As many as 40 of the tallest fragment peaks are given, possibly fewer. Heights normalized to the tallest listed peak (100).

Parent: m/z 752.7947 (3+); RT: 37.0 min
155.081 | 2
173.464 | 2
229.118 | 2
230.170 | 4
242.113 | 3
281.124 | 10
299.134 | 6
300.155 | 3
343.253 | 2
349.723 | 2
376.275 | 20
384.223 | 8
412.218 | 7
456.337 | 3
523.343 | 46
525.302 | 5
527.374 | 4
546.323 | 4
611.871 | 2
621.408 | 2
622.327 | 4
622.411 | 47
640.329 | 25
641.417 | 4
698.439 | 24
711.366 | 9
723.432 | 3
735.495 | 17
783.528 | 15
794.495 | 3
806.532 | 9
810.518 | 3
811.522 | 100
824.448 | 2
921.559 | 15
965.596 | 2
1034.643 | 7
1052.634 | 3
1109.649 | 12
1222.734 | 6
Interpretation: (+229.16)-LLANGLPGSGLLDAIVFK(+229.16)
Confidence: 99%
Chemical formula: C100[13C]8H180N22[15N]2O27 | Mass error: -1.6 ppm | Backbone bonds with an ion: 16 of 17 | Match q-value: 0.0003 | Protein's organism: Chaetomium thermophilum | Neutral mass: 2255.362 Da
Fragment annotation: b6 (811.522), y3 (622.411), y2 (523.343), b5 (698.439), y1 (376.275), y4 (735.495), a6 (783.528), y6 (921.559), b10 (1109.649), y5 (806.532), int PGSGL (412.218), y7 (1034.643), b11 (1222.734), int PGSG (299.134), int PGSGLL (525.302), cleaved tag (230.170), b3 (527.374), b4 (641.417), int PGS (242.113), int LDA (300.155), b6-NH3 (794.495), b2 (456.337), b9 (1052.634), y12++ (723.432), b8 (965.596), int PG (155.081), int LD (229.118), b1 (343.253)

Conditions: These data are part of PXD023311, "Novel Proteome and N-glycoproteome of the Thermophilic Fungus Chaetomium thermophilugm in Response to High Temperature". Sampled organism(s): Thermochaetoides thermophila. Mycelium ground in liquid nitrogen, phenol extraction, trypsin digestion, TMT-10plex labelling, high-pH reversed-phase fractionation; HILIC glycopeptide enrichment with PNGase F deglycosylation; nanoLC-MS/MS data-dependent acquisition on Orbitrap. The digest was prepared with trypsin. The peptide ions were fragmented by HCD; the mass spectrometer was Q Exactive Plus.